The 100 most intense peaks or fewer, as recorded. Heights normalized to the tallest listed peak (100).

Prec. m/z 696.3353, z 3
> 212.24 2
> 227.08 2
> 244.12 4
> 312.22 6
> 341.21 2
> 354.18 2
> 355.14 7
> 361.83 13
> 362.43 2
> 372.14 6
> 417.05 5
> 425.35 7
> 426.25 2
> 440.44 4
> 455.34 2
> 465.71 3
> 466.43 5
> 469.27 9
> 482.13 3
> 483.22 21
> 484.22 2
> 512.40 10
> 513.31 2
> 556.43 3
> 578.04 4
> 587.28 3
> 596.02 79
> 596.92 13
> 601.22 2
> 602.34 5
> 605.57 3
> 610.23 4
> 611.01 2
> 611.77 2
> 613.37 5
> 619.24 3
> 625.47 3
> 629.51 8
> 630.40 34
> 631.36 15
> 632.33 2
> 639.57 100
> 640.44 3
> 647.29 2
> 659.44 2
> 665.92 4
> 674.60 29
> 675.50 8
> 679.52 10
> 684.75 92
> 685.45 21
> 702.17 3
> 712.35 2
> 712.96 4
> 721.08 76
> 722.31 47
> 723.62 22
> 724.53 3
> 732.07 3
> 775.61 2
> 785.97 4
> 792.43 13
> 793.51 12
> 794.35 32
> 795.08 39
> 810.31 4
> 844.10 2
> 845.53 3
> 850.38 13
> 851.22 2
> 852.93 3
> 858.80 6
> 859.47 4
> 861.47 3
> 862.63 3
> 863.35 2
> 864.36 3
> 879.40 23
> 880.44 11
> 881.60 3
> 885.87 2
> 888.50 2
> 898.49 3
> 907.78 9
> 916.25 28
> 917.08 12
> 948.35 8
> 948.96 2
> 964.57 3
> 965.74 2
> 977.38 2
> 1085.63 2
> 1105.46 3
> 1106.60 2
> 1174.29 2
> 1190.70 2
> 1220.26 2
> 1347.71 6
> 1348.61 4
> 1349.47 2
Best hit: QQDQFYSPENQPISLHR
Match confidence: very strong, 99%
Molecular formula: C91H135N27O30; Monoisotopic mass: 2085.9868 Da; Bond coverage: 11 of 16; Observed mass: 2085.984 Da; Order not shown by the fragments: P8-E9, P12-I13, S14-L15, H16-R17
Explained peaks:
312.22 → y2+
361.83 → y6++
372.14 → b3+
482.13 → b4-H2O+
483.22 → y8++ or b4-NH3+
512.40 → y4+
513.31 → y4+ M+1
596.02 → y10++
630.40 → y11-H2O++
639.57 → y11++
647.29 → b5+
674.60 → b11-H2O++ or b11-NH3++
721.08 → y12++
794.35 → y13++
810.31 → b6+
850.38 → y7+
851.22 → y7+ M+1
879.40 → b15-H2O++ or b7-H2O+
916.25 → y15++
948.35 → b16-NH3++ or b16-H2O++
964.57 → y8+
965.74 → y8+ M+1

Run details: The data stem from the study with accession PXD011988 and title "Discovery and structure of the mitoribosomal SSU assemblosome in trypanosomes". The origin of the sample is Trypanosoma brucei brucei TREU927. Recorded for this sample: strain: TREU927; material: affinity-purified mitoribosomal small subunit assembly intermediate. Digest: trypsin. Run on LTQ Orbitrap Elite. MS2 resolution: low (0.5 m/z tolerance).